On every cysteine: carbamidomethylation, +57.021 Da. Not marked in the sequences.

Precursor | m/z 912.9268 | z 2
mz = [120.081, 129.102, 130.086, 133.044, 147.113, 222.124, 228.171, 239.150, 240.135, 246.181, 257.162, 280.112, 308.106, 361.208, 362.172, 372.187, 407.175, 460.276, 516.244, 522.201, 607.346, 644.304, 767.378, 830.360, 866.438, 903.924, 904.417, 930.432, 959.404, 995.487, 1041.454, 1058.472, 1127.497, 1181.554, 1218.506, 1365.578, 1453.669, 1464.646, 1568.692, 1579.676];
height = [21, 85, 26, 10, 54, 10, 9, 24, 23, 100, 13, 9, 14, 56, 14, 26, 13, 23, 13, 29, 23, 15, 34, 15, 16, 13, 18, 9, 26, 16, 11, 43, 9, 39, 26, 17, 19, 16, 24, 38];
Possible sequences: {"KQDGSQGEEVCFVDVK": "99%"}
Chemical formula: C76H121N21O29S; Calculated monoisotopic mass: 1823.8360 Da; Error: +1.7 ppm; Protein match: Single-stranded DNA-binding protein (ssb, A0AAI8ML66); Taxon: Helicobacter cinaedi; Measured neutral mass: 1823.839 Da; Order not fixed by the main ion series: K1-Q2, G4-S5, G7-E8
Peak labels:
120.081,imm(F)
129.102,y1-H2O
130.086,y1-NH3
133.044,imm(C(cam))
147.113,y1
228.171,y2-H2O
239.150,b2-H2O
240.135,b2-NH3
246.181,y2
257.162,b2
280.112,internal CF-CO
308.106,internal CF
361.208,y3
362.172,internal FVD
372.187,b3
407.175,b8-NH3++
460.276,y4
516.244,b5
522.201,internal CFVD
607.346,y5
644.304,b6
767.378,y6
830.360,b8
866.438,y7
903.924,p-H2O++
904.417,p-NH3++
959.404,b9
995.487,y8
1041.454,b10-NH3
1058.472,b10
1181.554,y10
1218.506,b11
1365.578,b12
1453.669,y13
1464.646,b13
1568.692,y14
1579.676,b14

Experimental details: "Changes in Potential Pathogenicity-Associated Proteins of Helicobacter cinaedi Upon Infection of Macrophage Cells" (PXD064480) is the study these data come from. The sample was prepared from Helicobacter cinaedi CCUG 18818 = ATCC BAA-847. Conditions of this sample: strain: ATCC BAA-847. Protein cleavage by trypsin. Recorded on Q Exactive HF.